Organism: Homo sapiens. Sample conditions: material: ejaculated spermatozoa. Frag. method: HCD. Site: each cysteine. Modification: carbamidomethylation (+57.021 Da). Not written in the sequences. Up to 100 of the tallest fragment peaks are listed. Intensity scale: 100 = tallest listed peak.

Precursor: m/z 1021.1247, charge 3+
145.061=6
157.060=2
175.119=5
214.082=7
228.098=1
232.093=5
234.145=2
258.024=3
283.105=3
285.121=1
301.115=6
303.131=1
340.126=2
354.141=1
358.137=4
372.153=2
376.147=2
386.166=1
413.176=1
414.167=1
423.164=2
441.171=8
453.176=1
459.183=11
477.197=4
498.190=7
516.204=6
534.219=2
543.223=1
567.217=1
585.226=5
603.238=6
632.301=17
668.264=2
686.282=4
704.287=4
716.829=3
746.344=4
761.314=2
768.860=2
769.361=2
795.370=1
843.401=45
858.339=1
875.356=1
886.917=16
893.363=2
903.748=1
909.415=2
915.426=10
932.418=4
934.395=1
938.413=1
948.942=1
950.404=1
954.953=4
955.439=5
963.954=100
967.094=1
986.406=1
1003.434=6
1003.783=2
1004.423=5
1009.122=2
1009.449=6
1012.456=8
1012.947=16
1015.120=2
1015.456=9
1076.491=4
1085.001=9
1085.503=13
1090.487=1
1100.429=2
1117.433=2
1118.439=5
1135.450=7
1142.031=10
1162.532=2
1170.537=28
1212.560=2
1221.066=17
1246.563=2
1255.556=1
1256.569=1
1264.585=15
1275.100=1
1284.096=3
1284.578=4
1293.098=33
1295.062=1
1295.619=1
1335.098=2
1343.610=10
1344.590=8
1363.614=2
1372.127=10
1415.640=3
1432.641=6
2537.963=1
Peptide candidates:
- SGSSGTGSTGNQNPGSPRPGSTGTWNPGSSER (0.99)
Modified residues: none
Theoretical neutral mass: 3060.3518 Da
Precursor error: +0.2 ppm
Matched intensity: 79%
Protein match: Fibrinogen alpha chain (FGA, P02671)
Protein positions: 336-367
Organism: Homo sapiens
Neutral mass: 3060.352 Da
Assigned peaks:
* 145.061 = b2
* 175.119 = y1
* 214.082 = b3-H2O
* 232.093 = b3
* 301.115 = b4-H2O
* 303.131 = int. SGTG
* 358.137 = b5-H2O
* 376.147 = b5
* 459.183 = b6-H2O
* 477.197 = b6
* 516.204 = b7-H2O
* 534.219 = b7
* 603.238 = b8-H2O
* 632.301 = y6
* 704.287 = b9-H2O
* 716.829 = y14++
* 746.344 = y7
* 761.314 = b10-H2O
* 843.401 = y16++
* 875.356 = b11-H2O
* 886.917 = y17++
* 893.363 = b11
* 915.426 = y18++
* 932.418 = y8
* 954.953 = y19-H2O++
* 955.439 = y19-NH3++
* 963.954 = y19++
* 1012.456 = y20-NH3++
* 1015.120 = prec-H2O+++
* 1015.456 = prec-NH3+++
* 1076.491 = y21-NH3++
* 1085.001 = y21++
* 1085.503 = y21++ isotope
* 1090.487 = y10
* 1117.433 = b13-H2O
* 1118.439 = b13-NH3
* 1135.450 = b13
* 1142.031 = y22++
* 1170.537 = y23++
* 1212.560 = y24-NH3++
* 1221.066 = y24++
* 1255.556 = b27-NH3++
* 1264.585 = y25++
* 1284.096 = y26-H2O++
* 1284.578 = y26-NH3++
* 1293.098 = y26++
* 1335.098 = y27-NH3++
* 1343.610 = y27++
* 1363.614 = y28-NH3++
* 1372.127 = y28++
* 1415.640 = y29++
* 1432.641 = y14